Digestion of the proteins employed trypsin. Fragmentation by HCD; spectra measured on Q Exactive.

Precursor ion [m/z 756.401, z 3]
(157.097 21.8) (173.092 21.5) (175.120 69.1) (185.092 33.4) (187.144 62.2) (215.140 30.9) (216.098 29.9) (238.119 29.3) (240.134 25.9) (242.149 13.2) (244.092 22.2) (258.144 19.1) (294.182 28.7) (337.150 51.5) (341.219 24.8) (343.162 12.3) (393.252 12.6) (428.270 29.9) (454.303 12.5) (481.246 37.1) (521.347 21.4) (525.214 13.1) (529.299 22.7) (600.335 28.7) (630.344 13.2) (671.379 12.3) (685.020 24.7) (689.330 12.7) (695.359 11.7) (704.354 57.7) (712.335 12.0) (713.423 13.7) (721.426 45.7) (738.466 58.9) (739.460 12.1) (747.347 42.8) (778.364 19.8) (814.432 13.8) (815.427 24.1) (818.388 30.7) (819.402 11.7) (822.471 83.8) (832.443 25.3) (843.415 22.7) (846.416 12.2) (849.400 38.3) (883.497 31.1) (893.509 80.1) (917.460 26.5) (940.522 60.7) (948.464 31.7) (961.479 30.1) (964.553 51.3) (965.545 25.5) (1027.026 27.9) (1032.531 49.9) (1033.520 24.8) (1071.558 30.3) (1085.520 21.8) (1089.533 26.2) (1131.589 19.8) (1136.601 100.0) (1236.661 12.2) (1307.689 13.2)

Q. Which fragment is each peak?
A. y2 +FK 294.182, y3 +V 393.252, y4 +K 521.347, y6 +AE 721.426, y7 +T 822.471, y8 +A 893.509, y9 +A 964.553, y10 +D(+57.02) 1136.601, y19(2+) 1027.026, y19(3+) 685.020, b2 +TL 215.140, b5 +KGE 529.299, b6 +T 630.344, b8 +TT 832.443, b9 +E 961.479, b9(2+) 481.246, b10 +A 1032.531, b11 +V 1131.589, b8-H2O 814.432, b8-NH3 815.427, a2 187.144, int(AT) 173.092, int(D(+57.02)A-CO) 216.098, int(EK-H2O) 240.134, int(D(+57.02)A) 244.092, int(EK) 258.144, int(AVD(+57.02)) 343.162

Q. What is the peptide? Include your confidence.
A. TLKGETTTEAVD(+57.02)AATAEKVFK 0.90